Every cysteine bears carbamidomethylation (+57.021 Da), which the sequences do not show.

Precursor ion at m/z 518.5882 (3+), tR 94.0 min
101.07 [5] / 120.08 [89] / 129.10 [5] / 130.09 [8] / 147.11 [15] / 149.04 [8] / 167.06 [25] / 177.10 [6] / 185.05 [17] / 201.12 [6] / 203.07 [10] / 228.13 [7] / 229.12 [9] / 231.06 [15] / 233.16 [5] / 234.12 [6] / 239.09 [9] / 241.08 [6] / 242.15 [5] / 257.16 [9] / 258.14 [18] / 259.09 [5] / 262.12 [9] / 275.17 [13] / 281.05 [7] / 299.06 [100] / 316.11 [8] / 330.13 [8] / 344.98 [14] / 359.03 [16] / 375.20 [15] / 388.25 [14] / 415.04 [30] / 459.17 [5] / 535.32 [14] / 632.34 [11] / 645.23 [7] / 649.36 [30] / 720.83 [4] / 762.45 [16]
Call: DDVEEGFLNFLQK
Match confidence: confident
Elemental formula: C70H104N16O24 | Calculated monoisotopic mass: 1552.7409 Da | Precursor error: +1.2 ppm | Matched intensity: 61% | Cleavages seen: 10 of 12 | Precursor neutral mass: 1552.743 Da
Labelled peaks:
101.07 [5] "immonium Q" / 120.08 [89] "immonium F" / 129.10 [5] "y1-18" / 130.09 [8] "y1-17" / 147.11 [15] "y1" / 149.04 [8] "?" / 167.06 [25] "?" / 177.10 [6] "?" / 185.05 [17] "?" / 201.12 [6] "int. VE-28" / 203.07 [10] "a2" / 228.13 [7] "int. LN" / 229.12 [9] "int. VE" / 231.06 [15] "b2" / 233.16 [5] "?" / 234.12 [6] "int. NF-28" / 239.09 [9] "?" / 241.08 [6] "int. EE-18" / 242.15 [5] "int. LQ" / 257.16 [9] "y2-18" / 258.14 [18] "y2-17" / 259.09 [5] "int. EE" / 262.12 [9] "int. NF" / 275.17 [13] "y2" / 281.05 [7] "?" / 299.06 [100] "?" / 316.11 [8] "int. EEG" / 330.13 [8] "b3" / 344.98 [14] "?" / 359.03 [16] "?" / 375.20 [15] "int. FLN" / 388.25 [14] "y3" / 415.04 [30] "?" / 459.17 [5] "b4" / 535.32 [14] "y4" / 632.34 [11] "y5-17" / 645.23 [7] "b6" / 649.36 [30] "y5" / 720.83 [4] "?" / 762.45 [16] "y6"

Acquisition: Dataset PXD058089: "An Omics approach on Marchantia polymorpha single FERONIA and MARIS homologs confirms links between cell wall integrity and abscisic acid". The sample under study is from Marchantia polymorpha. The sample: run type: fraction series; material: thallus with rhizoids; pooled conditions: Tak-1, Tak-2, Mpfer-1, Mpmri-1; extract: strong cation exchange fractionation; fraction: SCX fraction 5. Enzyme used for proteolysis: trypsin. Fragment spectra were generated by HCD and measured on Q Exactive Plus.